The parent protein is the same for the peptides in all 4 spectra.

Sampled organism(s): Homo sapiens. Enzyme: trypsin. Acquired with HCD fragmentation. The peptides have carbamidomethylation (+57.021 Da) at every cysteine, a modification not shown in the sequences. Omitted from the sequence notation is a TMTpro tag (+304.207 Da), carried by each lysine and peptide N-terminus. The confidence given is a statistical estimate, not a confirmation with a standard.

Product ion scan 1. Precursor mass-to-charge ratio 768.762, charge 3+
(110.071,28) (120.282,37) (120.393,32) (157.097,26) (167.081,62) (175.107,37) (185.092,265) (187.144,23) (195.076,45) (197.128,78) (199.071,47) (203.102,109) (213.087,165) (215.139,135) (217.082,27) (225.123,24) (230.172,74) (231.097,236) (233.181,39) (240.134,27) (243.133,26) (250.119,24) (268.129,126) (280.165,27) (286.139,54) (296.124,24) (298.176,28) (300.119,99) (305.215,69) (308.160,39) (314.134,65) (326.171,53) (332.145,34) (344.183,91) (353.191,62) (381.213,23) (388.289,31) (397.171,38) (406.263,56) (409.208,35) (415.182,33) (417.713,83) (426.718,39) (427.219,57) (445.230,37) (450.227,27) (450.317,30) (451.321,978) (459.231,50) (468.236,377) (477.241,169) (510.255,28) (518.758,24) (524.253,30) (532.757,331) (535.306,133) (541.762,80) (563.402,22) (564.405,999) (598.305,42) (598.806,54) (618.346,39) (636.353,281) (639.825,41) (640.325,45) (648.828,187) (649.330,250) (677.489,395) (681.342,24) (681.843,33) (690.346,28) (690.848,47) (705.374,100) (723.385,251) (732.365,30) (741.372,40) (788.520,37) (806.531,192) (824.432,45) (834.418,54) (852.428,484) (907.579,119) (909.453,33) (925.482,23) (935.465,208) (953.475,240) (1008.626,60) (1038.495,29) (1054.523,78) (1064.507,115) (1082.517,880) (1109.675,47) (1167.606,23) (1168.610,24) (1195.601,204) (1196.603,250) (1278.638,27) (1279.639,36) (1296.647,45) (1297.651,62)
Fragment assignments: 451.321 [y1 +K]; 564.405 [y2 +I]; 677.489 [y3 +I]; 806.531 [y4 +E]; 907.579 [y5 +T]; 1008.626 [y6 +T]; 1109.675 [y7 +T]; 406.263 [b1 +T]; 535.306 [b2 +E]; 636.353 [b3 +T]; 723.385 [b4 +S]; 852.428 [b5 +E]; 953.475 [b6 +T]; 1082.517 [b7 +E]; 1195.601 [b8 +I]; 1296.647 [b9 +T]; 788.520 [y4-H2O]; 618.346 [b3-H2O]; 705.374 [b4-H2O]; 834.418 [b5-H2O]; 935.465 [b6-H2O]; 1064.507 [b7-H2O]; 1278.638 [b9-H2O]; 824.432 [a5]; 925.482 [a6]; 1054.523 [a7]; 1167.606 [a8]; 175.107 [int TT-CO]; 185.092 [int TT-H2O]; 187.144 [int IT-CO]; 197.128 [int IT-H2O]; 199.071 [int SE-H2O]; 203.102 [int TT]; 213.087 [int ET-H2O]; 215.139 [int IT]; 217.082 [int SE]; 225.123 [int EI-H2O]; 231.097 [int ET]; 243.133 [int EI]; 314.134 [int TTE-H2O]; 326.171 [int TEI-H2O]; 332.145 [int TTE]; 344.183 [int TEI]; 445.230 [int TEIT]; 305.215 [cleaved tag]; 1168.610 [a8 iso1]; 1196.603 [b8 iso1]; 1279.639 [b9-H2O iso1]; 1297.651 [b9 iso1]
Peptide call: TETSETEITTTEIIK - very high

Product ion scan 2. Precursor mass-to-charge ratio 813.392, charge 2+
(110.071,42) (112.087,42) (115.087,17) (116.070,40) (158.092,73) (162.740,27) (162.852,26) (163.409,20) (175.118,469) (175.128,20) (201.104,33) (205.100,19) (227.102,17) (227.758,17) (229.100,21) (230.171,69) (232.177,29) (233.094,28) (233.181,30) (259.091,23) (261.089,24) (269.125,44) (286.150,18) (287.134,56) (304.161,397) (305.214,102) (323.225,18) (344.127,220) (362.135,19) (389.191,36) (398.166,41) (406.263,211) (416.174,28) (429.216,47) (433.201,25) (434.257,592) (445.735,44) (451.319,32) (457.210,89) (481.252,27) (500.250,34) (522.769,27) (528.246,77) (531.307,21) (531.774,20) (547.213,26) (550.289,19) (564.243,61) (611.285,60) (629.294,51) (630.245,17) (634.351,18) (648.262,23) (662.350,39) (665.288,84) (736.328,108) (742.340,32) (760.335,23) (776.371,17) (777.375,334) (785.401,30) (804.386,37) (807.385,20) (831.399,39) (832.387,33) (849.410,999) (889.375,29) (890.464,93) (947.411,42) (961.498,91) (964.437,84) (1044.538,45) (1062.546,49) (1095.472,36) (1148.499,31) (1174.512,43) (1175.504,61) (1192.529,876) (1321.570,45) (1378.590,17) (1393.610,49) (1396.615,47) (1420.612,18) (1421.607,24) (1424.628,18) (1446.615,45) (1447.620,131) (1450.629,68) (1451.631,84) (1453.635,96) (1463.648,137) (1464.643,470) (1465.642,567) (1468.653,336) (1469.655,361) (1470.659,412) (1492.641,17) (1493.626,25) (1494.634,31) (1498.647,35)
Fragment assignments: 175.118 [y1 +R]; 304.161 [y2 +E]; 433.201 [y3 +E]; 564.243 [y4 +M]; 665.288 [y5 +T]; 736.328 [y6 +A]; 849.410 [y7 +L]; 964.437 [y8 +D]; 1095.472 [y9 +M]; 1192.529 [y10 +P]; 434.257 [b1 +E]; 531.307 [b2 +P]; 662.350 [b3 +M]; 777.375 [b4 +D]; 890.464 [b5 +L]; 961.498 [b6 +A]; 1062.546 [b7 +T]; 158.092 [y1-NH3]; 286.150 [y2-H2O]; 287.134 [y2-NH3]; 416.174 [y3-NH3]; 547.213 [y4-NH3]; 648.262 [y5-NH3]; 831.399 [y7-H2O]; 832.387 [y7-NH3]; 947.411 [y8-NH3]; 1174.512 [y10-H2O]; 1175.504 [y10-NH3]; 1044.538 [b7-H2O]; 406.263 [a1]; 634.351 [a3]; 804.386 [p-H2O++]; 201.104 [int PM-CO]; 205.100 [int TM-CO]; 229.100 [int PM]; 233.094 [int TM]; 259.091 [int EE]; 261.089 [int ME]; 344.127 [int PMD]; 362.135 [int TME]; 457.210 [int PMDL]; 528.246 [int PMDLA]; 629.294 [int PMDLAT]; 112.087 [imm(R-NH3)]; 305.214 [cleaved tag]
Peptide call: EPMDLATMEER - very high

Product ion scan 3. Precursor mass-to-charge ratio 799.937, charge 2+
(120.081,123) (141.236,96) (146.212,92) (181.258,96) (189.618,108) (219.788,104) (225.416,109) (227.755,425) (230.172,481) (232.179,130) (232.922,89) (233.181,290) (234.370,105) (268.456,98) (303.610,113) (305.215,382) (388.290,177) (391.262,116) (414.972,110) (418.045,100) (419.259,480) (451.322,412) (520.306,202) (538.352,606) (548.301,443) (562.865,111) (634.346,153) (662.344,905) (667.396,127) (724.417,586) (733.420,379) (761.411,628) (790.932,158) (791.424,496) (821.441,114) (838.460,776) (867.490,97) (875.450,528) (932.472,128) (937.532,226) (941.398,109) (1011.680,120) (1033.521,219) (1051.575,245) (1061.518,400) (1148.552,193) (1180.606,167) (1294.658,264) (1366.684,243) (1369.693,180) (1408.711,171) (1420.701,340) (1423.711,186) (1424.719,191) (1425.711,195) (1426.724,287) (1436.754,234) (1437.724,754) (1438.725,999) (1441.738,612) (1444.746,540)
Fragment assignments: 451.322 [y1 +K]; 538.352 [y2 +S]; 667.396 [y3 +E]; 724.417 [y4 +G]; 838.460 [y5 +N]; 937.532 [y6 +V]; 1051.575 [y7 +N]; 1180.606 [y8 +E]; 419.259 [b1 +N]; 548.301 [b2 +E]; 662.344 [b3 +N]; 761.411 [b4 +V]; 875.450 [b5 +N]; 932.472 [b6 +G]; 1061.518 [b7 +E]; 1148.552 [b8 +S]; 821.441 [y5-NH3]; 391.262 [a1]; 520.306 [a2]; 634.346 [a3]; 733.420 [a4]; 1033.521 [a7]; 790.932 [p-H2O++]; 791.424 [p-NH3++]; 305.215 [cleaved tag]
Peptide call: NENVNGESK - very high

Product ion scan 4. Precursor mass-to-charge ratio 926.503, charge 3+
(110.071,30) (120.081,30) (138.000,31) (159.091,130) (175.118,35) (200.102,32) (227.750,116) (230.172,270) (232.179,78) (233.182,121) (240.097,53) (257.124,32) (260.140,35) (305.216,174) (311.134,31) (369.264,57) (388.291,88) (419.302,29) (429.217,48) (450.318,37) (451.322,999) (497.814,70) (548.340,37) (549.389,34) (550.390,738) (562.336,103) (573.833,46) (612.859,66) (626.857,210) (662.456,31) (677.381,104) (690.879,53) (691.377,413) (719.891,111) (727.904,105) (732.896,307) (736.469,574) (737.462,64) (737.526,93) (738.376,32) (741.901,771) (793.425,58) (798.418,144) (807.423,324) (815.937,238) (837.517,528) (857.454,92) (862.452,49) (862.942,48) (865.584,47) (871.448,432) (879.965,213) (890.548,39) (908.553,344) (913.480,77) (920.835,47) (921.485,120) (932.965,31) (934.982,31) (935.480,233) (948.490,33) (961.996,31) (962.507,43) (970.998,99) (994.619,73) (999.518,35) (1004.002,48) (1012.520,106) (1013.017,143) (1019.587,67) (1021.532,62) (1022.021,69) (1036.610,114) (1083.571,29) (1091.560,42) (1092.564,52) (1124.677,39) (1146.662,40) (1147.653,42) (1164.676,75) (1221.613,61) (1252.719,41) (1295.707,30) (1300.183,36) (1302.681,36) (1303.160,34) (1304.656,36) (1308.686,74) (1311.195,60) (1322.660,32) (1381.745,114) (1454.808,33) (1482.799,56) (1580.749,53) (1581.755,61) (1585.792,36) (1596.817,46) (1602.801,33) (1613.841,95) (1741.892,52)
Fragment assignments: 451.322 [y1 +K]; 550.390 [y2 +V]; 736.469 [y3 +W]; 837.517 [y4 +T]; 908.553 [y5 +A]; 1036.610 [y6 +Q]; 1164.676 [y7 +Q]; 1295.707 [y8 +M]; 737.526 [b1 +K]; 369.264 [b1++]; 865.584 [b2 +Q]; 994.619 [b3 +E]; 497.814 [b3++]; 562.336 [b4++ +E]; 1252.719 [b5 +E]; 626.857 [b5++]; 1381.745 [b6 +E]; 691.377 [b6++]; 1482.799 [b7 +T]; 741.901 [b7++]; 1613.841 [b8 +M]; 807.423 [b8++]; 1741.892 [b9 +Q]; 871.448 [b9++]; 935.480 [b10++ +Q]; 970.998 [b11++ +A]; 1021.532 [b12++ +T]; 890.548 [y5-H2O]; 1019.587 [y6-NH3]; 1146.662 [y7-H2O]; 1147.653 [y7-NH3]; 573.833 [y7-H2O++]; 732.896 [b7-H2O++]; 1596.817 [b8-NH3]; 798.418 [b8-H2O++]; 862.452 [b9-H2O++]; 862.942 [b9-NH3++]; 961.996 [b11-H2O++]; 1012.520 [b12-H2O++]; 1013.017 [b12-NH3++]; 1454.808 [a7]; 920.835 [p-NH3+++]; 200.102 [int QA]; 257.124 [int QQ]; 159.091 [imm(W)]; 305.216 [cleaved tag]
Peptide call: KQEEEETMQQATWVK - very high

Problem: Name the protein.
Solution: Nucleosome-remodeling factor subunit BPTF (BPTF, Q12830).